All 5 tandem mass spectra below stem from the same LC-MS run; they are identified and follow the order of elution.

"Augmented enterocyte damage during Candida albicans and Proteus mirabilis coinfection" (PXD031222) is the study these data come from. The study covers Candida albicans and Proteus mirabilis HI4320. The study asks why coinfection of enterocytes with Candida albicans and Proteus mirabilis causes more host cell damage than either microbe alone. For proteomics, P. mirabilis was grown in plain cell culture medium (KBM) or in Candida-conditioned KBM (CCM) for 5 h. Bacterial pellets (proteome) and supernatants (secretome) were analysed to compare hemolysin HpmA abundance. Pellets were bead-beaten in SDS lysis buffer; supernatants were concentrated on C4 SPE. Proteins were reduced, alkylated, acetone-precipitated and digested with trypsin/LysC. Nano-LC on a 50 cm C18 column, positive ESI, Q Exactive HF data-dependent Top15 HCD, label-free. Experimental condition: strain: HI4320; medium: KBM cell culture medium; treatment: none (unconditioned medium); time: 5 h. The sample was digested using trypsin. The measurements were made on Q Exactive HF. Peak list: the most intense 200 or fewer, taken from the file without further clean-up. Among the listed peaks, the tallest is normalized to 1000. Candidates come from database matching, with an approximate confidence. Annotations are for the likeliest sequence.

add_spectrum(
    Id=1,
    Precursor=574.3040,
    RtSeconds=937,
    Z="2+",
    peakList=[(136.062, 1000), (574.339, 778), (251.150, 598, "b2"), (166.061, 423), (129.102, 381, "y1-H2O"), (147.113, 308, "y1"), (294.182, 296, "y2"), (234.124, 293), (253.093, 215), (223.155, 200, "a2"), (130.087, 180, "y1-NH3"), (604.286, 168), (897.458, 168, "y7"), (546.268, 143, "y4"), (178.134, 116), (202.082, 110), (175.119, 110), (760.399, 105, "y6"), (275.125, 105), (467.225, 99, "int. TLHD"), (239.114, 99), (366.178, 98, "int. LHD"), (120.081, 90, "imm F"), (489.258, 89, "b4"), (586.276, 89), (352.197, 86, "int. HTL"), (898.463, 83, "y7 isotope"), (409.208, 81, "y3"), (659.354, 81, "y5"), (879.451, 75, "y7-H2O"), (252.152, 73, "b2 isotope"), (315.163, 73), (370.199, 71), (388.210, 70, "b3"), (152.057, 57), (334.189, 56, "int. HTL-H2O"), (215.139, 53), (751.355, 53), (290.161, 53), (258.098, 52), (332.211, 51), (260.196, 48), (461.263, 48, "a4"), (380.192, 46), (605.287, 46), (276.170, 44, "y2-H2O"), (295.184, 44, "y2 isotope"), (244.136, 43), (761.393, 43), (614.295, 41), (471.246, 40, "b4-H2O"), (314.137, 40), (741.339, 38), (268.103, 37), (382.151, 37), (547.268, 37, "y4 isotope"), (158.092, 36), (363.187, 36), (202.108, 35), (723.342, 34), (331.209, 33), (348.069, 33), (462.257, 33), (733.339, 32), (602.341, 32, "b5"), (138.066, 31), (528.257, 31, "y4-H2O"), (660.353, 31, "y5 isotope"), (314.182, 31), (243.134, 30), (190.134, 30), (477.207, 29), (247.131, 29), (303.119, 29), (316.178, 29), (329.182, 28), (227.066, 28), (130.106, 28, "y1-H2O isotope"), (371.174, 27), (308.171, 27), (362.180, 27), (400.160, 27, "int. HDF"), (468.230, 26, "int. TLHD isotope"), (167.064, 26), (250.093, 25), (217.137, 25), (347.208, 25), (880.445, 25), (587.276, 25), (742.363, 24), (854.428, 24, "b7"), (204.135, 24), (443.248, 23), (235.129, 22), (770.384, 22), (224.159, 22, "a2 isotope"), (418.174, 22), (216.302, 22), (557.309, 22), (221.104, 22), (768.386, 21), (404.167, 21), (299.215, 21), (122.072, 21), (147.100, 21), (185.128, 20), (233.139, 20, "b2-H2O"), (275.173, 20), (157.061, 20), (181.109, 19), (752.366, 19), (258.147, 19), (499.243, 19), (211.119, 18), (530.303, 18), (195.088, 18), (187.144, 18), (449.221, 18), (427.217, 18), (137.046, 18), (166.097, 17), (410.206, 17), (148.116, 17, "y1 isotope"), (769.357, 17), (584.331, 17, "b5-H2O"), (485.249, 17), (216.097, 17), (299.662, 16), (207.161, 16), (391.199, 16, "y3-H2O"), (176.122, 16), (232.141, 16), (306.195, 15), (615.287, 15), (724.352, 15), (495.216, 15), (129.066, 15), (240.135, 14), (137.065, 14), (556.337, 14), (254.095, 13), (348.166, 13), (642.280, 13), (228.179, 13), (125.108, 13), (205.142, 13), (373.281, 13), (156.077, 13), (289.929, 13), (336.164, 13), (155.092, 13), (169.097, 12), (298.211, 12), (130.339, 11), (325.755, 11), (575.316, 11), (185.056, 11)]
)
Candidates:
1. IHHTLHDFK (firm, 99%)
Modified residues: none
Calculated mass: 1146.5934 Da
Matched intensity: 38%

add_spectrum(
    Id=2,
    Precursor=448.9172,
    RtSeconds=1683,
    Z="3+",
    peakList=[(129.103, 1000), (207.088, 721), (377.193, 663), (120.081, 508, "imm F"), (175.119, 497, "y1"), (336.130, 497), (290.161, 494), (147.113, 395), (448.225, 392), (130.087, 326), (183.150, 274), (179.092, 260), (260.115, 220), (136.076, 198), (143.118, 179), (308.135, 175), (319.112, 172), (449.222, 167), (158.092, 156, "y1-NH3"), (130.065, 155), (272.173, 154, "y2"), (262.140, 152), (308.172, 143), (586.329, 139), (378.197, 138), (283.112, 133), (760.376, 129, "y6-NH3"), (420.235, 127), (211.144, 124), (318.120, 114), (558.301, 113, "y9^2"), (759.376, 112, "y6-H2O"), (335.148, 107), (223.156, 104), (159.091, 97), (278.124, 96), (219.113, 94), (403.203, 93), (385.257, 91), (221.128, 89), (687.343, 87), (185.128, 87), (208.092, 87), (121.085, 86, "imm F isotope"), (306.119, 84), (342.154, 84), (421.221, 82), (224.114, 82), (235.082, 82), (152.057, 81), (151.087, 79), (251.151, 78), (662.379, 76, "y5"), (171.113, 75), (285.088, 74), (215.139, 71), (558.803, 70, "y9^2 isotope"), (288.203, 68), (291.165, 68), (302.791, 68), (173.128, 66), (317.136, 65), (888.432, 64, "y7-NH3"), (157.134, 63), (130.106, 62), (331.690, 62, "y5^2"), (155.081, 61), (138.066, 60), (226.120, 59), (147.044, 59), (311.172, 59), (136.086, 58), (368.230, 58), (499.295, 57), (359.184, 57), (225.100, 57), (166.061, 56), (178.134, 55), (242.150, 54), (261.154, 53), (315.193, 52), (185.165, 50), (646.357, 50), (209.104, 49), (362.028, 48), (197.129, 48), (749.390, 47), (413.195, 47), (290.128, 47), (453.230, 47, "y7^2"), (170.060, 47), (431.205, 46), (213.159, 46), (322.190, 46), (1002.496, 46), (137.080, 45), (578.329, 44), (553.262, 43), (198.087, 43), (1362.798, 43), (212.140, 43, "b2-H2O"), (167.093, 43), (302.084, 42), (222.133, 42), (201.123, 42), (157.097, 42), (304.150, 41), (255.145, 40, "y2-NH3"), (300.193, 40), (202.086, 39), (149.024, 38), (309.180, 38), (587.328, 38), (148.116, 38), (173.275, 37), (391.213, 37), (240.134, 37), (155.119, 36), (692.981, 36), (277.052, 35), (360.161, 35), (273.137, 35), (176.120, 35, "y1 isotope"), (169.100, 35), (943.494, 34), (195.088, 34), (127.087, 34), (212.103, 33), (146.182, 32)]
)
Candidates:
1. KTPLQDFSRPR (firm, 99%)
Modified residues: none
Calculated mass: 1343.7310 Da
Matched intensity: 15%

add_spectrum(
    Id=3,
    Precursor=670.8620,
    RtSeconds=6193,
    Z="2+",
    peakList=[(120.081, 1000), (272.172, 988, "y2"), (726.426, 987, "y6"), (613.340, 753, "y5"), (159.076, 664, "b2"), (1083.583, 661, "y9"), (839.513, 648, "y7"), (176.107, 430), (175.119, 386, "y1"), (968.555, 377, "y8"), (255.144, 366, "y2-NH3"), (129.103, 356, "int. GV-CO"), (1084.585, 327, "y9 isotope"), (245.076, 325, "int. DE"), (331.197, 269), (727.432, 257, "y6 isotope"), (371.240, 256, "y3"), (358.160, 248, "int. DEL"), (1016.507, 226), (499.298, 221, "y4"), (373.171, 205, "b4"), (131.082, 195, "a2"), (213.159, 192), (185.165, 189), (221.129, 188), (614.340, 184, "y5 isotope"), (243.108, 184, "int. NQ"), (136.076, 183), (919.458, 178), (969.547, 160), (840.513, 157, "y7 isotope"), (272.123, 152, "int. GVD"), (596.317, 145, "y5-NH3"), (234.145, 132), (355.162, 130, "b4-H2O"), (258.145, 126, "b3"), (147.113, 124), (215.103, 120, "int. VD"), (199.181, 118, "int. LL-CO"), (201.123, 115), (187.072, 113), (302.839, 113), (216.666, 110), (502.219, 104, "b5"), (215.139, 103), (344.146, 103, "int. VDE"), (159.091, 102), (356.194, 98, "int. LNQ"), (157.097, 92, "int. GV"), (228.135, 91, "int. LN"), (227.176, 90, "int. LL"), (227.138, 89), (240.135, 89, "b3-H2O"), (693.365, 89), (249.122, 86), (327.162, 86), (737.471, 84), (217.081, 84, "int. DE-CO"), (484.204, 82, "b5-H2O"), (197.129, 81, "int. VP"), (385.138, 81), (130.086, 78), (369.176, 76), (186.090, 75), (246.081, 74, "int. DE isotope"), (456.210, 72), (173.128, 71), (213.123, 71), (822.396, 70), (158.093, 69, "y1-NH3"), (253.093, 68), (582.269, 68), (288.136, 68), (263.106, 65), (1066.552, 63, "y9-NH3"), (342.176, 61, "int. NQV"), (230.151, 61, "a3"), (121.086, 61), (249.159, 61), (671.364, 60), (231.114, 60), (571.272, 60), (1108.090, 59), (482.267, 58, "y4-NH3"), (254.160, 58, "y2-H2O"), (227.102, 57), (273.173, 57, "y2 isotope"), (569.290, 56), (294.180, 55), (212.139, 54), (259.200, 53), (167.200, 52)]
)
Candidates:
1. TGVDELLNQVPR (firm, 99%)
Modified residues: none
Calculated mass: 1339.7096 Da
Matched intensity: 65%

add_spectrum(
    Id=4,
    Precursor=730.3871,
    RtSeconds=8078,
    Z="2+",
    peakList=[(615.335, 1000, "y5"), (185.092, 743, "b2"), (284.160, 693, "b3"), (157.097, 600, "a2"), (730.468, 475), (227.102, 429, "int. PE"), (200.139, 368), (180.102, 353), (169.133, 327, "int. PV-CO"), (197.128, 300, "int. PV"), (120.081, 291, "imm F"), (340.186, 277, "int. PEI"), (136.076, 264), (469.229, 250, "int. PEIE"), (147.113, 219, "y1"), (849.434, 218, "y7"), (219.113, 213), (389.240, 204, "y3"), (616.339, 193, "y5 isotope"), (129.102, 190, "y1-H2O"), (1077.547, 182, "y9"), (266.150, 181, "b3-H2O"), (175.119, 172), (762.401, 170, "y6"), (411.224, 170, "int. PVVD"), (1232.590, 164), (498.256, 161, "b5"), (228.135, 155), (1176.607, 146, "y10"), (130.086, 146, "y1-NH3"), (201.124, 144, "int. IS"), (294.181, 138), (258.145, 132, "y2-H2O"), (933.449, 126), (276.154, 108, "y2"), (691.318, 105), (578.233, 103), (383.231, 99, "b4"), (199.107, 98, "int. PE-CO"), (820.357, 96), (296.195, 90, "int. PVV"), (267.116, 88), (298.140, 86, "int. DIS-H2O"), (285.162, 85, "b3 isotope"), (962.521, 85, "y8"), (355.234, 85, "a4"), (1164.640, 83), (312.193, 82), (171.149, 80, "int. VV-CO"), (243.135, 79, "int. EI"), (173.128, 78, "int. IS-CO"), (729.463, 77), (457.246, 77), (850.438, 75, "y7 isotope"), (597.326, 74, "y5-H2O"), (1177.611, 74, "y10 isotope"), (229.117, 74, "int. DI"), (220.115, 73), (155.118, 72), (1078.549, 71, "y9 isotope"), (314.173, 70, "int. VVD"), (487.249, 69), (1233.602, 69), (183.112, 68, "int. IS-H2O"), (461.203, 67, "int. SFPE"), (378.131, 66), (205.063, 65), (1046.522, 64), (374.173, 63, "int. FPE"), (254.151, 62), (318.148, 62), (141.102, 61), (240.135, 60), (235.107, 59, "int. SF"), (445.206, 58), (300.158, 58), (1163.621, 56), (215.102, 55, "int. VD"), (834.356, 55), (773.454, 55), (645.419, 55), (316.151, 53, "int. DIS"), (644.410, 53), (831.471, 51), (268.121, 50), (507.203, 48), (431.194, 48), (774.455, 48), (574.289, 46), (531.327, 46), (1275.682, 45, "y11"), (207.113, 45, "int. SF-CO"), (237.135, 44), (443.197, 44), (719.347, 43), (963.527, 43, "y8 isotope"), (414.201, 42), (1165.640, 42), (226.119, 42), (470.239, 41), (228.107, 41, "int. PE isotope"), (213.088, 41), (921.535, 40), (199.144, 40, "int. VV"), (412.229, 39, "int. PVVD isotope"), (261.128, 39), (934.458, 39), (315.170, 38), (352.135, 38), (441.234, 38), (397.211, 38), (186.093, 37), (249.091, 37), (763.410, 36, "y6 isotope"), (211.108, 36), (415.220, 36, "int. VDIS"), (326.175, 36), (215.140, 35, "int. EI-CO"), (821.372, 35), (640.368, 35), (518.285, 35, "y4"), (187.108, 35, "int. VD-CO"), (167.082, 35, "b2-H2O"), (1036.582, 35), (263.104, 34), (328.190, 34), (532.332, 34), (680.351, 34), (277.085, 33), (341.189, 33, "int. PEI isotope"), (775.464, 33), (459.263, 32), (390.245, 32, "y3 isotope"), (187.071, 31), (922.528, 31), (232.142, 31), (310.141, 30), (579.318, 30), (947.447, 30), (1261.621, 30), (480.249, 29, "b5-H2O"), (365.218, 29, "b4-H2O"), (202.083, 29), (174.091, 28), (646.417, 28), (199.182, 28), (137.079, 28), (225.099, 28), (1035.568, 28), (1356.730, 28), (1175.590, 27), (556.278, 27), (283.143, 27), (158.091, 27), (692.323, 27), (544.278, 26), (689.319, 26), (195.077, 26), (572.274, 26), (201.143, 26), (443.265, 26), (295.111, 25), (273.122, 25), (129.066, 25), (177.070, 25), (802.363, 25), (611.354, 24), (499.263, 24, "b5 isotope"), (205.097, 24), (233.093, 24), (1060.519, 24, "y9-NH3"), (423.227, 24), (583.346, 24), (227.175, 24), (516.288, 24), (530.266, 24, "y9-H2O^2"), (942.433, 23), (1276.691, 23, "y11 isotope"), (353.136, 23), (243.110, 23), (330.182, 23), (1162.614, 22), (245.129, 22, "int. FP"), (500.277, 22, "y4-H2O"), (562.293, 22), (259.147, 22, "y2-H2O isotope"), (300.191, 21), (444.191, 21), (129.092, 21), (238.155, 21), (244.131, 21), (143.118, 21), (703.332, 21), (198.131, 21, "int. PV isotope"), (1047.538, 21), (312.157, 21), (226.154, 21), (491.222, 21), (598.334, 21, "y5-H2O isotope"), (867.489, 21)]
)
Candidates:
1. SPVVDISFPEIEK (firm, 99%)
Modified residues: none
Calculated mass: 1458.7606 Da
Matched intensity: 58%
Probable co-eluting peptide: NIGEILELAGC[Carbamidomethyl]DR/2 at m/z 730.36, with y1 175.12, b2 228.14, b4 414.20, y5 578.23, b6 640.37, y6 691.32, y7 820.36, y8 933.45, y11 1232.59

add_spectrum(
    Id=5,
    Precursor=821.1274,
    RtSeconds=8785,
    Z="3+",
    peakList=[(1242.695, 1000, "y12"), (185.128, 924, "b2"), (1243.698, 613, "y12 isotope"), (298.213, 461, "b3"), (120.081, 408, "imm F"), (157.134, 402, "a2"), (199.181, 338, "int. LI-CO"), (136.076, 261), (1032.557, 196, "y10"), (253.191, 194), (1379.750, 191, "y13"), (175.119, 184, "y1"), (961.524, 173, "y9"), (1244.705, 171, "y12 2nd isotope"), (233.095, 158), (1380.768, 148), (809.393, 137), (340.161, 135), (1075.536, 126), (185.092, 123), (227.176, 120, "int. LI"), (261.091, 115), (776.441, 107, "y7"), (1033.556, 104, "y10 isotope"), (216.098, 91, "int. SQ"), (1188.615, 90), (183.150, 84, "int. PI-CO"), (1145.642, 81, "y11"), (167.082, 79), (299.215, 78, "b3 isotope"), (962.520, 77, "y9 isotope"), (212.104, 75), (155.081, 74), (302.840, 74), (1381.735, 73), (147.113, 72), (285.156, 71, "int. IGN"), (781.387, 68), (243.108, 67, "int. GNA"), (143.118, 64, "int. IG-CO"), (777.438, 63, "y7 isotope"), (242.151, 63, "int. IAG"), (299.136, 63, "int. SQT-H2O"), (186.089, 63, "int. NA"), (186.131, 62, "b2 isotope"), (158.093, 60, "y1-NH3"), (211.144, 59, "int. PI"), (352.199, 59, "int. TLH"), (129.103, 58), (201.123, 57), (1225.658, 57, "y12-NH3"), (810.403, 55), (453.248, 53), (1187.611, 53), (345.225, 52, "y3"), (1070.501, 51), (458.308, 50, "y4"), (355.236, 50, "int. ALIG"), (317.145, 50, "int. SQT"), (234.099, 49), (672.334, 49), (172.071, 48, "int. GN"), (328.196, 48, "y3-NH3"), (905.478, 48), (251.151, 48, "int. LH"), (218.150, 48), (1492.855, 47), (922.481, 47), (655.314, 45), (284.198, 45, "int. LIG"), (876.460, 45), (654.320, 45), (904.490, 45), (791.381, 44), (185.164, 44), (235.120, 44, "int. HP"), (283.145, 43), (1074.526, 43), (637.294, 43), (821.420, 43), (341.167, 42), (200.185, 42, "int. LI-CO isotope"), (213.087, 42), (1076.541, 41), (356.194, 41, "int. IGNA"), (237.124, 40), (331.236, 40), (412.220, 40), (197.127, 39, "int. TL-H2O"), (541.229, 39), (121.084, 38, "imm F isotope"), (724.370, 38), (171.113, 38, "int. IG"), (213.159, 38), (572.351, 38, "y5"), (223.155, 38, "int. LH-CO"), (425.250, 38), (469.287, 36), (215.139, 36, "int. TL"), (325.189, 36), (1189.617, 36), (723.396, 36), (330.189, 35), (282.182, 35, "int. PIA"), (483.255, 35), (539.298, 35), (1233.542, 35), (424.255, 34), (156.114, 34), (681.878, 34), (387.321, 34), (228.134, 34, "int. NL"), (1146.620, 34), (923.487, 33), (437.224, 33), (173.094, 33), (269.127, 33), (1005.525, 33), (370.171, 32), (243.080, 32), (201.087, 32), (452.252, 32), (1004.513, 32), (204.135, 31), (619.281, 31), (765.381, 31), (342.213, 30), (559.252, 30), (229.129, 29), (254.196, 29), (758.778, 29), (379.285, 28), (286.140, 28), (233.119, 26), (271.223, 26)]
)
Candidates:
1. LALIGNASQTLHPIAGQGFNLGLR (firm, 99%)
Modified residues: none
Calculated mass: 2460.3601 Da
Matched intensity: 62%